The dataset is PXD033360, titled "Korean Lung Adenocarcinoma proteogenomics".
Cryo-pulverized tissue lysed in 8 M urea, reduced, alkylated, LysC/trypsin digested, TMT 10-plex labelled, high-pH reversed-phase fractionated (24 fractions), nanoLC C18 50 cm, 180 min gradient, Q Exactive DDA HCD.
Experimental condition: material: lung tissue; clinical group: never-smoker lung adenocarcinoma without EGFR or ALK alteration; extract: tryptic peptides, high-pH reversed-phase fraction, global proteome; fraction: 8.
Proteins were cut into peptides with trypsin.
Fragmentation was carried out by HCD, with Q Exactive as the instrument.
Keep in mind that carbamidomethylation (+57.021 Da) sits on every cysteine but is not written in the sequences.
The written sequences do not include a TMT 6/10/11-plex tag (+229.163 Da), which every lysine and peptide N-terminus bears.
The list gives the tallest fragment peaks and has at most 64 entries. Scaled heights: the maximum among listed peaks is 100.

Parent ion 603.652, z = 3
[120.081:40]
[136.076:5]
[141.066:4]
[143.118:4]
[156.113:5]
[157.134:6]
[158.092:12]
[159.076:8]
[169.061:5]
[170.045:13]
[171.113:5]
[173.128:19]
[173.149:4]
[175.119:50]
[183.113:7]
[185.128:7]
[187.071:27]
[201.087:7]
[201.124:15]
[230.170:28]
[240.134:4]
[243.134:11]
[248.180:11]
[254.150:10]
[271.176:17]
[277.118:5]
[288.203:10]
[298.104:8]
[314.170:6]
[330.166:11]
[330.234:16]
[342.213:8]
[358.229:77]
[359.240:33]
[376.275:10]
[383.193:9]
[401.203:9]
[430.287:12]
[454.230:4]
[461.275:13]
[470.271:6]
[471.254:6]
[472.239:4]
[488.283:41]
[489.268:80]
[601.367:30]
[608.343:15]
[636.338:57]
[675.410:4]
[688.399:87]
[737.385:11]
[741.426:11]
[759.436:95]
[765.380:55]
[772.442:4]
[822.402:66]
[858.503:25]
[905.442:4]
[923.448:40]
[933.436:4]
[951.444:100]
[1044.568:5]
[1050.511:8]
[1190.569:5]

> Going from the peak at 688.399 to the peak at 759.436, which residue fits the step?
It works out to 71.037, which fits alanine (A) (residue mass 71.037).

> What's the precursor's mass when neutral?
1807.934 Da, obtained as 3 × (m/z − 1.00728).

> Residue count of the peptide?
Peptide length = 14 residues.

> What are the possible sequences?
QMFEGEVASLEALR, confident

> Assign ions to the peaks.
F immonium 120.081
AS-H2O internal 141.066
VA-CO internal 143.118
AL-CO internal 157.134
y1-NH3 158.092
AS internal 159.076
EG-H2O internal 169.061
VA internal 171.113
SL-CO internal 173.128
y1 175.119
SL-H2O internal 183.113
AL internal 185.128
EG internal 187.071
EA internal 201.087
SL internal 201.124
cleaved tag 230.170
LE internal 243.134
y2-NH3 271.176
FE internal 277.118
y2 288.203
LEA internal 314.170
SLE internal 330.166
a1 330.234
y3-NH3 342.213
b1 358.229
y3 359.240
ASLE internal 401.203
a2 461.275
y4-H2O 470.271
b2-H2O 471.254
b2-NH3 472.239
y4 488.283
b2 489.268
y5 601.367
a3 608.343
b3 636.338
y6 688.399
a4 737.385
y7-H2O 741.426
y7 759.436
b4 765.380
b5 822.402
y8 858.503
a6 923.448
b6-H2O 933.436
b6 951.444
y10 1044.568
b7 1050.511
b9-H2O 1190.569

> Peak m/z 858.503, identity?
Peak at m/z 858.503, assigned y8: the last 8 residues (VASLEALR), charge 1+.

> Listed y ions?
y1, y2, y3, y4, y5, y6, y7, y8 and y10.